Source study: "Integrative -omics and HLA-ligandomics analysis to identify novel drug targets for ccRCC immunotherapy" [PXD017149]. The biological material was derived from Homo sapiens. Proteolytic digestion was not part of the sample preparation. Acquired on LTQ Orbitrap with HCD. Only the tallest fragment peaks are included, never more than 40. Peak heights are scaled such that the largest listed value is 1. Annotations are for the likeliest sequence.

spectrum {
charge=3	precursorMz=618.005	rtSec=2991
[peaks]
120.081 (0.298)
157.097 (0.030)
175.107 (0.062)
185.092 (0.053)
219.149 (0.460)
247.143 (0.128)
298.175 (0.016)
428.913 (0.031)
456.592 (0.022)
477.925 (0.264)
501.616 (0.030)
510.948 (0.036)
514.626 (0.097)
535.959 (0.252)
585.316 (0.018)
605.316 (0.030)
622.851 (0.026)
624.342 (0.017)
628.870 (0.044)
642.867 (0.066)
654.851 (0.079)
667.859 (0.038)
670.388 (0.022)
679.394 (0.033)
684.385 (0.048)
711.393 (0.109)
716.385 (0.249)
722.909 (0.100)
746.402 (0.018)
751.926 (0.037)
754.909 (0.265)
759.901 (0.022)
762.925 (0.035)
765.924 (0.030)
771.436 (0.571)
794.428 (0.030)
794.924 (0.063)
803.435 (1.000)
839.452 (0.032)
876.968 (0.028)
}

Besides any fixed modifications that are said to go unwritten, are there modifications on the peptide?
Yes, oxidation on M15.

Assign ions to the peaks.
175.107 = y2 +VG, 605.316 = y11^2, 654.851 = y12^2 +V, 711.393 = y13^2 +I, 754.909 = y14^2 +S, 803.435 = y15^2 +P, 535.959 = y15^3, 876.968 = y16^2 +F, 247.143 = b2 +VF, 839.452 = b15^2, 157.097 = y2-H2O, 622.851 = y12-CH4SO^2, 679.394 = y13-CH4SO^2, 722.909 = y14-CH4SO^2, 746.402 = y14-NH3^2, 771.436 = y15-CH4SO^2, 794.428 = y15-H2O^2, 794.924 = y15-NH3^2, 219.149 = a2, 185.092 = internal-PS, 298.175 = internal-PSI, 120.081 = imm(F)

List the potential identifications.
#1 VFPSIVGRPRHQGVM(ox)VG | confident, 99%